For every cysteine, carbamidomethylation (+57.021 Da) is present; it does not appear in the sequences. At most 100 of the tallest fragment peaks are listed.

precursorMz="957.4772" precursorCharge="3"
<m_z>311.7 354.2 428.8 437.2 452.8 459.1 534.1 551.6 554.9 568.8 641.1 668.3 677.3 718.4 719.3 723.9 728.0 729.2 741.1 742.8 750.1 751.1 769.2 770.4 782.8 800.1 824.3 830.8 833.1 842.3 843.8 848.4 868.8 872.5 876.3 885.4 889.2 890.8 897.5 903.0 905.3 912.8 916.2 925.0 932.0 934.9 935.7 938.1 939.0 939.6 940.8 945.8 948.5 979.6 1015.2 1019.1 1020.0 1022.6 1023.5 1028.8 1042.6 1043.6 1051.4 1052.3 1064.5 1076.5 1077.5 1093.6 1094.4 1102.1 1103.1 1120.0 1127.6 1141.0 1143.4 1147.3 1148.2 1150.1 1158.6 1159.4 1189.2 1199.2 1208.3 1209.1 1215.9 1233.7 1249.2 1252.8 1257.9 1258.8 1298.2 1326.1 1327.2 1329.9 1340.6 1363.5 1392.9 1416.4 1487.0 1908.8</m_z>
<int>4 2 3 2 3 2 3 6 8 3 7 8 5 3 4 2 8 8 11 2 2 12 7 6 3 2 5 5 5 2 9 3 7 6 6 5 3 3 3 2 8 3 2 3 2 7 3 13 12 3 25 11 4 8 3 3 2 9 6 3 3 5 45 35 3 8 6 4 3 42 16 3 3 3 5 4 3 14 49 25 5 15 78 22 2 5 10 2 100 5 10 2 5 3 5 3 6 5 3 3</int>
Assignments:
y6 718.4
y9 1076.5
y13++ 728.0
y19++ 1051.4
y20++ 1102.1
y21++ 1158.6
y22++ 1208.3
y23++ 1257.9
b7 668.3
b19 1908.8
b22++ 1141.0
b24++ 1233.7
y22-H2O++ 1199.2
y20-H2O+++ or b15-NH3++ 729.2
y17-H2O++ or y17-NH3++ 940.8
b25++ or y24-H2O++ 1298.2
y9 M+1 1077.5
Peptide: AEGVVVLTGM[Oxidation]NTEVGHIANMLQNAEEK
Conf.: 98%
Theoretical neutral mass: 2869.3950 Da
Mass error: +5.1 ppm
Matched intensity: 47%
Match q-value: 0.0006

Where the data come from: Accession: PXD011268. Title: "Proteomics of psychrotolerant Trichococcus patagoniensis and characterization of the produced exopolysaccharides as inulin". The origin of the sample is Trichococcus patagoniensis. Experimental condition: strain: DSM 18806T; material: cells; treatment: growth at 30 °C; extract: French press lysate, in-gel tryptic digest; fraction: gel slice a. The sample was digested using trypsin. The instrument in this experiment was LTQ Orbitrap; ions were fragmented by CID. MS2 resolution: low (0.5 m/z tolerance).